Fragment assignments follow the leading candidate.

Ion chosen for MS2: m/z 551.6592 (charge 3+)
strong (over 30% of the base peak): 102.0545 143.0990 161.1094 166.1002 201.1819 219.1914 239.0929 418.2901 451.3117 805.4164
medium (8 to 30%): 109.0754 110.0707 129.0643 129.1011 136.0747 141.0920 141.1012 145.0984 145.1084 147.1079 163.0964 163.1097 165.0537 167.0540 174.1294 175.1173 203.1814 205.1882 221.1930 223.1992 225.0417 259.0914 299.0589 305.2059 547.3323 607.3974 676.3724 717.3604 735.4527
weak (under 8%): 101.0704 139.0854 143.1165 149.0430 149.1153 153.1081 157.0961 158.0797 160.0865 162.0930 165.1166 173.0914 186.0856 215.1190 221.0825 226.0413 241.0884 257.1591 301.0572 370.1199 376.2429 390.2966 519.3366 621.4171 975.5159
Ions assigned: imm(E) (102.0545) | int(GAG) (186.0856) | cleaved tag (305.2059) | a(1) (390.2966) | b(1) (418.2901) | y(1) (451.3117) | a(2) (519.3366) | b(2) (547.3323) | y(3) (607.3974) | b(3) (676.3724) | y(5) (735.4527) | b(4) (805.4164) | b(6) (975.5159)
Match: [+304.2054]-IEEEIGAGVK[+304.2054]
Chance of being right: 99%
Not ruled out: n/a
Modifications: an iTRAQ 8-plex tag on the N-terminus and an iTRAQ 8-plex tag on K10
Theoretical neutral mass: 1651.9606 Da
Share of listed intensity explained: 33%
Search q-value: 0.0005
Protein match: Enolase (Eno, P15007)
Protein's organism: Drosophila melanogaster
Neutral mass: 1651.956 Da
Order not fixed by the main ion series: G8-V9

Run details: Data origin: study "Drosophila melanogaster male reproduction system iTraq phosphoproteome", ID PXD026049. In terms of species, the sample is from Drosophila melanogaster. The study asks how Wolbachia (wMel) infection changes the phosphoproteome of the male reproductive system of Drosophila melanogaster, in relation to spermatogenesis. Male reproductive systems from Wolbachia-infected flies and uninfected (Wolbachia-free) flies were compared in three biological replicates each using iTRAQ labelling and phosphopeptide enrichment. Conditions of this sample: material: male reproductive system (testis, accessory gland, ejaculatory duct, ejaculatory bulb); extract: TiO2 phosphopeptide enrichment; mixed conditions: Wolbachia wMel-infected and uninfected males, 3 replicates each. Protein cleavage by trypsin. Acquisition: HCD on Q Exactive HF.